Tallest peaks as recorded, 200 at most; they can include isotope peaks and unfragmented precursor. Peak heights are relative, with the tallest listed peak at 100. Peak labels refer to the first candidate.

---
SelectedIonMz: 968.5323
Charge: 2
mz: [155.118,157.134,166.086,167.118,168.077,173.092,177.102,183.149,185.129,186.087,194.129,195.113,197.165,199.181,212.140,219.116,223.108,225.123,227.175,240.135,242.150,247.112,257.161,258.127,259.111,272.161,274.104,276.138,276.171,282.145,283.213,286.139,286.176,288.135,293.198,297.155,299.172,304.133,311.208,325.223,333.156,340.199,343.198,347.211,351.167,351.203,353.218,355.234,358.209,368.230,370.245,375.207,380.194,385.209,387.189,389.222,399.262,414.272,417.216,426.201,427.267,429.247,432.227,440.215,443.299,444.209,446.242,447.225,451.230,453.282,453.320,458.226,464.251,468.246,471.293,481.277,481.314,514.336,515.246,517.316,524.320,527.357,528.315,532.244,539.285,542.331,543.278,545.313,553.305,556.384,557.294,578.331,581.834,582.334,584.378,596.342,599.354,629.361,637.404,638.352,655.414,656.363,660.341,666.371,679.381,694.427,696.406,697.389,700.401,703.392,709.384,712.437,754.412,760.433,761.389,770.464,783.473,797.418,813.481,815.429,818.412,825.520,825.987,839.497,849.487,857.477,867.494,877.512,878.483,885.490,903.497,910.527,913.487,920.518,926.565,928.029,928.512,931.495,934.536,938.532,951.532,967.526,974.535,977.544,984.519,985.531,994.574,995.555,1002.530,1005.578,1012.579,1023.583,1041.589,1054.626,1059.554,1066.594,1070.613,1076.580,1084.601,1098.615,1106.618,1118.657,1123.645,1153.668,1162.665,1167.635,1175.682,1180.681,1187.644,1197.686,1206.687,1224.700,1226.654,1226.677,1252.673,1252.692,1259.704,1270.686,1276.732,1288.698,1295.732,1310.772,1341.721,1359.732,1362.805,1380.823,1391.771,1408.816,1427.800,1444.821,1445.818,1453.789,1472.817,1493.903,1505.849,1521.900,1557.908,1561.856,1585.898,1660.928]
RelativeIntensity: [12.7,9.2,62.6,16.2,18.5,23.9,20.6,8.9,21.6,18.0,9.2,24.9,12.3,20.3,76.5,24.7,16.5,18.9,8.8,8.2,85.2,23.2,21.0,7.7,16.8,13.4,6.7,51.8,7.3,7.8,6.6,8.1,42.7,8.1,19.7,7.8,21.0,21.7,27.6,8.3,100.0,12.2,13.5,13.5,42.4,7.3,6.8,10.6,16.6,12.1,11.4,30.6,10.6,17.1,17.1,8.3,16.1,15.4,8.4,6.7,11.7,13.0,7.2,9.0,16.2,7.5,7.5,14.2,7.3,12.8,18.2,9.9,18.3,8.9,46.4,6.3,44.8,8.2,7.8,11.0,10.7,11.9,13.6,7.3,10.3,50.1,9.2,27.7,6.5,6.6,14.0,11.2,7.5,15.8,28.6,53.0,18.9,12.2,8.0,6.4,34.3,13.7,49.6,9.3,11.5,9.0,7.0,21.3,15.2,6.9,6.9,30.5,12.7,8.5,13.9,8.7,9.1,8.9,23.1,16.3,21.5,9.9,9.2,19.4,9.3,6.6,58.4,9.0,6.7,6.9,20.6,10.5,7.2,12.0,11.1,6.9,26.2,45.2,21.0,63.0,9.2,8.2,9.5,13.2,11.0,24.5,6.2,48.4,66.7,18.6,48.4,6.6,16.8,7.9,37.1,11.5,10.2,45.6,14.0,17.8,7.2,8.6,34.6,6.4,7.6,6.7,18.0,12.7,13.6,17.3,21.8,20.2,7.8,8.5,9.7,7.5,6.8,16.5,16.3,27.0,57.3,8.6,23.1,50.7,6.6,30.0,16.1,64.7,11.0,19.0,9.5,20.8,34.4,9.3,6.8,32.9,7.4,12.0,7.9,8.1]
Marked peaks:
ion	m/z
y1	166.086
y2	223.108
y3	351.167
y4	464.251
y8	877.512
y9	934.536
y10	1005.578
y11	1118.657
y12	1175.682
y13	1276.732
y16	1561.856
y17	1660.928
b2	276.138
b3	375.207
b4	432.227
b5	545.313
b6	660.341
b7	761.389
b8	818.412
b9	931.495
b10	1002.530
b11	1059.554
b12	1187.644
b13	1288.698
b14	1359.732
b15	1472.817
b16	1585.898
b17(2+)	857.477
y3-H2O	333.156
y4-H2O	446.242
y4-NH3	447.225
y13-NH3	1259.704
b2-CH4SO	212.140
b2-H2O	258.127
b2-NH3	259.111
b3-CH4SO	311.208
b4-CH4SO	368.230
b5-CH4SO	481.314
b6-CH4SO	596.342
b7-CH4SO	697.389
b8-CH4SO	754.412
b9-CH4SO	867.494
b9-H2O	913.487
b10-CH4SO	938.532
b10-H2O	984.519
b11-CH4SO	995.555
b12-CH4SO	1123.645
b13-CH4SO	1224.700
b13-H2O	1270.686
b14-CH4SO	1295.732
b14-H2O	1341.721
b15-CH4SO	1408.816
b16-CH4SO	1521.900
a3	347.211
a5	517.316
a9	903.497
a10	974.535
a15	1444.821
a16	1557.908
int(GLA)	242.150
int(AGK)	257.161
int(TGL)	272.161
int(DTG)	274.104
int(GLD)	286.139
int(TAI)	286.176
int(IQG)	299.172
int(M[+15.9949]VG)	304.133
int(TGLA)	343.198
int(IIQ)	355.234
int(AGKT)	358.209
int(LAGK)	370.245
int(VGLD)	385.209
int(GLDT)	387.189
int(TAII)	399.262
int(KTAI)	414.272
int(M[+15.9949]VGL)	417.216
a15+i	1445.818
Putative peptide: KM[+15.9949]VGLDTGLAGKTAIIQGF, 0.99
Modifications: oxidation on M2 | Molecular formula: C86H146N22O26S | Theoretical neutral mass: 1935.0499 Da | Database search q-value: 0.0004 | Protein match: Glutamate dehydrogenase (gdh-1, Q23621) | Location: 269-287 | Organism: Caenorhabditis elegans | Termini: one end was not made by the enzyme | Residues whose order the peaks leave open: K1-M2

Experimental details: This sample is of Caenorhabditis elegans origin. Conditions of this sample: strain: syp-4::ha(ie29); gfp::cosa-1(meIs8); genotype: HA-tagged SYP-4, GFP-tagged COSA-1; material: meiotic nuclei from germline; time: young adult (48 hours after L1); medium: peptone-enriched nematode growth medium with E. coli OP50; treatment: bait: anti-HA antibody (SYP-4::HA); extract: anti-HA immunoprecipitation, in-gel digestion. The proteins were cleaved with chymotrypsin.